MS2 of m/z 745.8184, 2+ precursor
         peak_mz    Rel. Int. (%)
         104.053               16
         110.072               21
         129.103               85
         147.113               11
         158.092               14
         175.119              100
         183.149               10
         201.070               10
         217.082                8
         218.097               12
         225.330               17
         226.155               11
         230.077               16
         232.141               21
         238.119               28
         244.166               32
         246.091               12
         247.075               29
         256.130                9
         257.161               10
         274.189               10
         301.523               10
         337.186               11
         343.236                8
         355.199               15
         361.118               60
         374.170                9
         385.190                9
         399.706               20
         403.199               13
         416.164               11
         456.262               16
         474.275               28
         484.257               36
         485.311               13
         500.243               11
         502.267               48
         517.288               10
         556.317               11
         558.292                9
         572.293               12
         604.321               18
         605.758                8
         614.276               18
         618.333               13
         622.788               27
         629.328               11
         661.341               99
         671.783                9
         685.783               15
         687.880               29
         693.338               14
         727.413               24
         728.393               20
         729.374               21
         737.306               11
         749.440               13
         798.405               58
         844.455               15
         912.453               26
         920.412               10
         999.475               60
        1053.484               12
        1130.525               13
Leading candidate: MDNMSNHGSGWVR
Assignment confidence: firm, 99%
Alternatives: none in contention
Share of listed intensity explained: 49%
Protein: Large ribosomal subunit assembly factor BipA (typA, A0ABY6IB10)
Organism: Streptomyces peucetius
Observed mass: 1489.622 Da
Fragment assignments: 104.053 is immonium M; 110.072 is immonium H; 158.092 is y1-NH3; 175.119 is y1; 218.097 is internal NM-CO; 230.077 is internal DN; 246.091 is internal NM; 247.075 is b2; 257.161 is y2-NH3; 274.189 is y2; 361.118 is b3; 399.706 is y7 2+; 500.243 is y9 2+; 517.288 is y4; 604.321 is y5; 614.276 is y11-NH3 2+; 622.788 is y11 2+; 661.341 is y6; 671.783 is y12-NH3 2+; 737.306 is precursor-NH3 2+; 798.405 is y7; 912.453 is y8; 999.475 is y9; 1130.525 is y10

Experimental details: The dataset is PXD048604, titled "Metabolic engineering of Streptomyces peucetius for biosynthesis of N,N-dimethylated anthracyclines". The sample was sourced from Streptomyces peucetius subsp. caesius. Proteolysis was carried out with trypsin. Acquisition details: instrument Q Exactive HF, fragmentation HCD.